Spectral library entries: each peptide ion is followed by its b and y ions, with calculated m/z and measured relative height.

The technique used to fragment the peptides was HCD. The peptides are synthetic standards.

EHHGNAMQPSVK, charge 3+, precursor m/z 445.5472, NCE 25
147.113 (int. 19) "y1"
215.637 (int. 16) "y4²⁺"
246.181 (int. 7) "y2"
323.638 (int. 27) "b6²⁺"
333.213 (int. 12) "y3"
389.158 (int. 18) "b7²⁺"
430.266 (int. 100) "y4"
453.188 (int. 19) "b8²⁺"
558.325 (int. 21) "y5"
646.269 (int. 36) "b6"
689.365 (int. 16) "y6"
777.310 (int. 16) "b7"
905.368 (int. 5) "b8"

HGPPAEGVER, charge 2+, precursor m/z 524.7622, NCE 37
175.119 (int. 28) "y1"
195.088 (int. 100) "b2"
379.196 (int. 26) "y7²⁺"
427.722 (int. 60) "y8²⁺"
460.251 (int. 22) "y4"
660.331 (int. 20) "y6"
757.384 (int. 92) "y7"
854.437 (int. 93) "y8"
911.458 (int. 86) "y9"

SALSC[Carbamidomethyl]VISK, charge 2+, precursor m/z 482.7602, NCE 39
147.113 (int. 22) "y1"
159.076 (int. 76) "b2"
234.145 (int. 85) "y2"
272.160 (int. 9) "b3"
347.229 (int. 70) "y3"
446.297 (int. 22) "y4"
606.328 (int. 30) "y5"
693.360 (int. 100) "y6"
806.444 (int. 33) "y7"
877.481 (int. 2) "y8"

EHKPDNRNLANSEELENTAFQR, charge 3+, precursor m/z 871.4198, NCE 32
175.119 (int. 17) "y1"
267.109 (int. 68) "b2"
303.178 (int. 7) "y2"
395.204 (int. 11) "b3"
450.246 (int. 8) "y3"
521.283 (int. 14) "y4"
622.331 (int. 7) "y5"
736.374 (int. 28) "y6"
865.416 (int. 25) "y7"
978.500 (int. 22) "y8"
1003.488 (int. 48) "y17²⁺"
1107.543 (int. 15) "y9"
1109.528 (int. 100) "y19²⁺"
1173.575 (int. 18) "y20²⁺"
1236.585 (int. 7) "y10"

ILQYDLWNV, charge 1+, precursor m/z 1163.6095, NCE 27
227.175 (int. 11) "b2"
232.129 (int. 7) "y2"
355.234 (int. 50) "b3"
418.208 (int. 13) "y3"
518.297 (int. 13) "b4"
531.293 (int. 6) "y4"
633.324 (int. 100) "b5"
646.320 (int. 9) "y5"
746.408 (int. 92) "b6"
809.383 (int. 13) "y6"
932.488 (int. 89) "b7"
937.441 (int. 11) "y7"
1046.531 (int. 37) "b8"